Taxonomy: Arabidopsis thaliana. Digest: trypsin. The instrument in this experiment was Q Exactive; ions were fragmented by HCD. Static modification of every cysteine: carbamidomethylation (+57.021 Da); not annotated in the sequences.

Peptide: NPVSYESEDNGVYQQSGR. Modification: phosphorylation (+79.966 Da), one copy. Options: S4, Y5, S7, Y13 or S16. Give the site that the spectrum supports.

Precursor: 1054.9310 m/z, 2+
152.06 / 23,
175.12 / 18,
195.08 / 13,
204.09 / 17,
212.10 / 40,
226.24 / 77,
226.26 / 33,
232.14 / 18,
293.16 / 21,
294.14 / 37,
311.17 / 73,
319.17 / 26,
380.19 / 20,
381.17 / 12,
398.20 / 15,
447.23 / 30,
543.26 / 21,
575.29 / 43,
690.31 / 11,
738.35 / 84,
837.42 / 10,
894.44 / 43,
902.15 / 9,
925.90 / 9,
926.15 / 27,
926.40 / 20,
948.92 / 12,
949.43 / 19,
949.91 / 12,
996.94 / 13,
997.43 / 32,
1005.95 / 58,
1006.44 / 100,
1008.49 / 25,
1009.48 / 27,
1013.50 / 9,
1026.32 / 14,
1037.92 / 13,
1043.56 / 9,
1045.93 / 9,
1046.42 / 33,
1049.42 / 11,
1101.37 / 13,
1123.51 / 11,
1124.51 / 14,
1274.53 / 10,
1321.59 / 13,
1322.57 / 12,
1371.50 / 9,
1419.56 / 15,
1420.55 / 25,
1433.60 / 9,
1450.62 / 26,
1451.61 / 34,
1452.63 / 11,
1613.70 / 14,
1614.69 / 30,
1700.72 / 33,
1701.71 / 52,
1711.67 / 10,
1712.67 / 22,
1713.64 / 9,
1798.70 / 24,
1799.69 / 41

Modified at S7: NPVSYES[Phospho]EDNGVYQQSGR. Looking at b6 at 690.31 and y12 at 1419.56, the match is with S7, not with Y5. The signal assigned to b4 at 398.20, b6 at 690.31 and y12 at 1419.56 is compatible with S7 and not with S4. With the modification on S7 there is a fit to y6 at 738.35, y8 at 894.44 and y9 at 1008.49; with it on Y13 there is not.

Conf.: very high, 99%
Fragment annotation:
175.12  y1
232.14  y2
319.17  y3
447.23  y4
575.29  y5
738.35  y6
837.42  y7
894.44  y8
1008.49  y9
1123.51  y10
1419.56  y12
1711.67  y14
1798.70  y15
212.10  b2
311.17  b3
398.20  b4
690.31  b6
1101.37  b9
1321.59  y12-H3PO4
1450.62  y13-H3PO4
1700.72  y15-H3PO4
948.92  y17-H3PO4^2+
195.08  b2-NH3
293.16  b3-H2O
294.14  b3-NH3
380.19  b4-H2O
381.17  b4-NH3
543.26  b5-H2O
1005.95  prec-H3PO4^2+
1045.93  prec-H2O^2+
1046.42  prec-NH3^2+
949.43  y17-H3PO4^2+ isotope
1006.44  prec-H3PO4^2+ isotope
1124.51  y10 isotope
1420.55  y12 isotope
1799.69  y15 isotope